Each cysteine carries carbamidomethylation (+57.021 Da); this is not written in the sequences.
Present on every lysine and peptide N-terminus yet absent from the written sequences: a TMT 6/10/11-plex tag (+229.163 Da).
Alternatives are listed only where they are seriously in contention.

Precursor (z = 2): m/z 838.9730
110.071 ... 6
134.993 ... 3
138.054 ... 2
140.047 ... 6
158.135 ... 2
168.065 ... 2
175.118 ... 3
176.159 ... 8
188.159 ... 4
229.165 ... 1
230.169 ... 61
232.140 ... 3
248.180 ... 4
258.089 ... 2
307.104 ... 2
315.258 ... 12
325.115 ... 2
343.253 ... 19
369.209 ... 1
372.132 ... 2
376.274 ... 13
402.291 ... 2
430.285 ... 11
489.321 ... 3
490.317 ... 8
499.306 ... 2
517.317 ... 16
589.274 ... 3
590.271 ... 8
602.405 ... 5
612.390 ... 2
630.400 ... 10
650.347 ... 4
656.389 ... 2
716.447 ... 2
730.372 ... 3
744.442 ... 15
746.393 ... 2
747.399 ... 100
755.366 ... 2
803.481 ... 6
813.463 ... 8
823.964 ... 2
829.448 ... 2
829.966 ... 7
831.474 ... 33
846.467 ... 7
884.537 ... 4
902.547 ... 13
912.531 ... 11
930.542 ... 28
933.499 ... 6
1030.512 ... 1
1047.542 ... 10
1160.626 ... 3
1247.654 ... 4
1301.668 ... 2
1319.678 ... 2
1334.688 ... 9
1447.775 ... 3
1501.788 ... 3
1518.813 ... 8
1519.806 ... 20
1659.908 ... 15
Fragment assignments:
376.274 → y1
490.317 → y2
650.347 → y3
747.399 → y4
846.467 → y5
933.499 → y6
1047.542 → y7
1160.626 → y8
1247.654 → y9
1334.688 → y10
343.253 → b1
430.285 → b2
517.317 → b3
630.400 → b4
744.442 → b5
831.474 → b6
930.542 → b7
1301.668 → b10
730.372 → y4-NH3
829.448 → y5-NH3
1030.512 → y7-NH3
499.306 → b3-H2O
612.390 → b4-H2O
813.463 → b6-H2O
912.531 → b7-H2O
315.258 → a1
402.291 → a2
489.321 → a3
602.405 → a4
716.447 → a5
803.481 → a6
902.547 → a7
829.966 → precursor-H2O++
258.089 → internal PC
372.132 → internal PCN
230.169 → cleaved tag
Best match: LSSINSVPCNK - 99%
Formula: C66[13C]8H127N17[15N]2O22S | Calculated monoisotopic mass: 1675.9333 Da | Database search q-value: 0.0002 | Protein match: Uncharacterized protein (NEMVEDRAFT_v1g223229, A7T734) | Protein's organism: Nematostella vectensis | Measured neutral mass: 1675.931 Da

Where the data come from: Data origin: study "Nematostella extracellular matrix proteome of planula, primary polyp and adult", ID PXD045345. organism=Nematostella vectensis. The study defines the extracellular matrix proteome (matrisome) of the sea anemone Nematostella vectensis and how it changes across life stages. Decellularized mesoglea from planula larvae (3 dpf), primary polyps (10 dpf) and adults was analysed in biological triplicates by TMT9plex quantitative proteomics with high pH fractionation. Sample details: material: decellularized mesoglea (extracellular matrix). Digestion: trypsin. Spectra were acquired on Q Exactive.